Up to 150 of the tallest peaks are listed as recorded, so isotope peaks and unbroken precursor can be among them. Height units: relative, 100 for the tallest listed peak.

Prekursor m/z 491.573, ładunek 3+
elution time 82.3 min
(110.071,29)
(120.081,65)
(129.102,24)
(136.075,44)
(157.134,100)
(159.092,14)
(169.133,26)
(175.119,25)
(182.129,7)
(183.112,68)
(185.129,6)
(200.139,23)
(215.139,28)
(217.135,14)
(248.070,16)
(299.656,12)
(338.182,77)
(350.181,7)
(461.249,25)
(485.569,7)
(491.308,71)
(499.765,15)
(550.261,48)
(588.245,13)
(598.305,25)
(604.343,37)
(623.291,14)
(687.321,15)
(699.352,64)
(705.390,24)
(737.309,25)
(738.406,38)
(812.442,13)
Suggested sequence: QVSC(cam)WITHTNAR
Chance of being right: 99%
Mods: carbamidomethylation on C4; Formula: C62H97N21O19S; Calculated mass: 1471.6990 Da; Explained intensity: 27%; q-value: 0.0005; Species: Pseudomonas putida; Order taken from the database: Q1-V2, S3-C4, T9-A11
Peak identities: 175.119 is y1, 461.249 is y4, 598.305 is y5, 299.656 is y5 2+, 699.352 is y6, 350.181 is y6 2+, 812.442 is y7, 499.765 is y8 2+, 623.291 is y10 2+, 200.139 is a2, 485.569 is parent-H2O 3+, 110.071 is imm H, 159.092 is imm W

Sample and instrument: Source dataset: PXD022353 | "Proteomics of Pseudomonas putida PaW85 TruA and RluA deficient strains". Sample species: Pseudomonas putida KT2440. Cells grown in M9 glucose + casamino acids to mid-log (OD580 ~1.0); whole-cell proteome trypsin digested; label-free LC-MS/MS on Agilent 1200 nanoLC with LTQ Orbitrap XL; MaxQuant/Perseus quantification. Experimental condition: strain: PaW85 (KT2440 isogenic); material: whole cells; genotype: rluA deletion; medium: M9 glucose + casamino acids; time: mid-log phase. Proteins were proteolysed with trypsin. The mass spectrometer was LTQ Orbitrap XL.